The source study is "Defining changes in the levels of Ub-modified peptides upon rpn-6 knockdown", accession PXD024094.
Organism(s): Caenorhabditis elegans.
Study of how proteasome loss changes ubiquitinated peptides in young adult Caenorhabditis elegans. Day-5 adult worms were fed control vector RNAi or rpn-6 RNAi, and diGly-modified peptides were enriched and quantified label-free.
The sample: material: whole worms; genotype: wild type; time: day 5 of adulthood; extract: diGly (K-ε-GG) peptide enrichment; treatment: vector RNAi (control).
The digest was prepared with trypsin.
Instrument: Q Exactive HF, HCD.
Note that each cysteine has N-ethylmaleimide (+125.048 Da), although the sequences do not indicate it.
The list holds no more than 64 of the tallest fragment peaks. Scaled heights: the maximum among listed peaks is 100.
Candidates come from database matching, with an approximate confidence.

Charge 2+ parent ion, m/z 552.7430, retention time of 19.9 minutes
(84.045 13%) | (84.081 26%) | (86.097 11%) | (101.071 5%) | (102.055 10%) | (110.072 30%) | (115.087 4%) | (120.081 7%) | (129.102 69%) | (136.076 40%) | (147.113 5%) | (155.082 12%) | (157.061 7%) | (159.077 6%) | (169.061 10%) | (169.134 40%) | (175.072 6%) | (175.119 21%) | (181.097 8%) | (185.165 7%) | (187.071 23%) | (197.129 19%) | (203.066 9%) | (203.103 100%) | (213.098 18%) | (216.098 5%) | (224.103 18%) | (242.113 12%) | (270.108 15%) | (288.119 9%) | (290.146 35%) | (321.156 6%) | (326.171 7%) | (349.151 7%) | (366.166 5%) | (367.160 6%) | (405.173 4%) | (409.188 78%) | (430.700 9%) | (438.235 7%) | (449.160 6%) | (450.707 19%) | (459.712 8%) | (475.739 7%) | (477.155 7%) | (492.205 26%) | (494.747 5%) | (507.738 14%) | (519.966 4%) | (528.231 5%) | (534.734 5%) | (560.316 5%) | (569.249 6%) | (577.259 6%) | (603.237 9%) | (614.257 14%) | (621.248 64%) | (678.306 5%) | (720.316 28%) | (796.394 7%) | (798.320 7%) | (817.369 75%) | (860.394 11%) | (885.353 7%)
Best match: EGTPVESDDR (99%)
Mods: none | Elemental formula: C43H69N13O21 | Mass error: -1.5 ppm | Explained intensity: 51% | Cleavages seen: 8 of 9 | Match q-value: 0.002 | Organism: Caenorhabditis elegans | Observed mass: 1103.471 Da | Order not shown by the fragments: E1-G2
Fragment assignments:
84.045: imm(E-H2O)
102.055: a1
159.077: a2
169.061: b2-H2O
169.134: int PV-CO
175.072: int SD-CO
175.119: y1
187.071: b2
197.129: int PV
203.066: int SD
270.108: b3-H2O
288.119: b3
290.146: y2
326.171: int PVE
367.160: b4-H2O
405.173: y3
409.188: y7++
450.707: y8-H2O++
459.712: y8++
492.205: y4
528.231: int PVESD
603.237: y5-H2O
621.248: y5
720.316: y6
817.369: y7